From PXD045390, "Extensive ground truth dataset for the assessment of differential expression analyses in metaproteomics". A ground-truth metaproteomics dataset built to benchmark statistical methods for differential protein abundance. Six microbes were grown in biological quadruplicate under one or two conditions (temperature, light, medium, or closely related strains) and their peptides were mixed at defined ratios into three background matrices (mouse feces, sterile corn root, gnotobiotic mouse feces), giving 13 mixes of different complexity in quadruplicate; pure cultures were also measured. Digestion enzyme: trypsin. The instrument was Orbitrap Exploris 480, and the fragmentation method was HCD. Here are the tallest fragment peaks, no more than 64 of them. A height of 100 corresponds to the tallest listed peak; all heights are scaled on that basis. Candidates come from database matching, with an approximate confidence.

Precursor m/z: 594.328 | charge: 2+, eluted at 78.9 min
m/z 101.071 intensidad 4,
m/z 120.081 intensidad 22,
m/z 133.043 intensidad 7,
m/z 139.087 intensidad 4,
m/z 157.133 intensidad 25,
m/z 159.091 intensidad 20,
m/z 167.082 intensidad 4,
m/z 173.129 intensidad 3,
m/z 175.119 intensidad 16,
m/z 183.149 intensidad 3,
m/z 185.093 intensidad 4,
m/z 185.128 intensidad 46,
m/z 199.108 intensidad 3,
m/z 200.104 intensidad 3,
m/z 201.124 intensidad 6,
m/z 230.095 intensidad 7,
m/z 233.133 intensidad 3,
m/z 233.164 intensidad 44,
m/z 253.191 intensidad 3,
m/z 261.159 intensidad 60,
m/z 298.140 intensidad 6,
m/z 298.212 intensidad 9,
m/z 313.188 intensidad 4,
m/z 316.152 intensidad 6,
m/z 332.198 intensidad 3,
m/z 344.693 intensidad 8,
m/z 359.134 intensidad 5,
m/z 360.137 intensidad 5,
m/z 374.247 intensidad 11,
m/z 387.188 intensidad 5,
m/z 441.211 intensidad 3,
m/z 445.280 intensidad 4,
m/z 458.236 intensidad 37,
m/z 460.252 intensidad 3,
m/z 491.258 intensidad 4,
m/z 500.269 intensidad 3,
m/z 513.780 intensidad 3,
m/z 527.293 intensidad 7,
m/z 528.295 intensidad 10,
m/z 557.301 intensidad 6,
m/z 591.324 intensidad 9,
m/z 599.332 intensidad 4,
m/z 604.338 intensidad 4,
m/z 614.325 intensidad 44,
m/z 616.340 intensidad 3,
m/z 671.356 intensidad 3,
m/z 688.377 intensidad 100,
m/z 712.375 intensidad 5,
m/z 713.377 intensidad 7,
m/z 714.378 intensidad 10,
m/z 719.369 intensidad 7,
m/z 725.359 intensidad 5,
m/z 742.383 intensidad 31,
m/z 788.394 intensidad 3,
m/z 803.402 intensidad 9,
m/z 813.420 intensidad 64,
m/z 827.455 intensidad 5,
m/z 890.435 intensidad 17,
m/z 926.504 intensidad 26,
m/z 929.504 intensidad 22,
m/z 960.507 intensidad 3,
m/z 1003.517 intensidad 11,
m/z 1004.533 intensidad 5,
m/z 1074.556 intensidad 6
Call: IALSDPPATFR (0.99)
Molecular formula: C54H86N14O16; Theoretical neutral mass: 1186.6346 Da; Bonds covered: 7 of 10; Residues whose order the peaks leave open: P7-F10
Annotation:
m/z 101.071 intensidad 4 = unassigned,
m/z 120.081 intensidad 22 = imm. F,
m/z 133.043 intensidad 7 = unassigned,
m/z 139.087 intensidad 4 = unassigned,
m/z 157.133 intensidad 25 = a2,
m/z 159.091 intensidad 20 = unassigned,
m/z 167.082 intensidad 4 = unassigned,
m/z 173.129 intensidad 3 = unassigned,
m/z 175.119 intensidad 16 = y1,
m/z 183.149 intensidad 3 = unassigned,
m/z 185.093 intensidad 4 = unassigned,
m/z 185.128 intensidad 46 = b2,
m/z 199.108 intensidad 3 = unassigned,
m/z 200.104 intensidad 3 = unassigned,
m/z 201.124 intensidad 6 = unassigned,
m/z 230.095 intensidad 7 = unassigned,
m/z 233.133 intensidad 3 = unassigned,
m/z 233.164 intensidad 44 = unassigned,
m/z 253.191 intensidad 3 = unassigned,
m/z 261.159 intensidad 60 = unassigned,
m/z 298.140 intensidad 6 = internal-LSD-H2O,
m/z 298.212 intensidad 9 = b3,
m/z 313.188 intensidad 4 = unassigned,
m/z 316.152 intensidad 6 = internal-LSD,
m/z 332.198 intensidad 3 = unassigned,
m/z 344.693 intensidad 8 = y6++,
m/z 359.134 intensidad 5 = unassigned,
m/z 360.137 intensidad 5 = unassigned,
m/z 374.247 intensidad 11 = unassigned,
m/z 387.188 intensidad 5 = internal-ALSD,
m/z 441.211 intensidad 3 = unassigned,
m/z 445.280 intensidad 4 = unassigned,
m/z 458.236 intensidad 37 = unassigned,
m/z 460.252 intensidad 3 = unassigned,
m/z 491.258 intensidad 4 = unassigned,
m/z 500.269 intensidad 3 = b5,
m/z 513.780 intensidad 3 = unassigned,
m/z 527.293 intensidad 7 = unassigned,
m/z 528.295 intensidad 10 = unassigned,
m/z 557.301 intensidad 6 = unassigned,
m/z 591.324 intensidad 9 = y5,
m/z 599.332 intensidad 4 = unassigned,
m/z 604.338 intensidad 4 = unassigned,
m/z 614.325 intensidad 44 = unassigned,
m/z 616.340 intensidad 3 = unassigned,
m/z 671.356 intensidad 3 = y6-NH3,
m/z 688.377 intensidad 100 = y6,
m/z 712.375 intensidad 5 = unassigned,
m/z 713.377 intensidad 7 = unassigned,
m/z 714.378 intensidad 10 = unassigned,
m/z 719.369 intensidad 7 = unassigned,
m/z 725.359 intensidad 5 = unassigned,
m/z 742.383 intensidad 31 = unassigned,
m/z 788.394 intensidad 3 = unassigned,
m/z 803.402 intensidad 9 = y7,
m/z 813.420 intensidad 64 = unassigned,
m/z 827.455 intensidad 5 = unassigned,
m/z 890.435 intensidad 17 = y8,
m/z 926.504 intensidad 26 = unassigned,
m/z 929.504 intensidad 22 = unassigned,
m/z 960.507 intensidad 3 = unassigned,
m/z 1003.517 intensidad 11 = y9,
m/z 1004.533 intensidad 5 = unassigned,
m/z 1074.556 intensidad 6 = y10
Probable co-eluting peptide: FLIAQGVPADR, 2+, precursor 593.83. Ions: b2 261.159, b4 445.280, y4 458.236, y5 557.301, y6 614.325, y7 742.383, y8 813.420, y9 926.504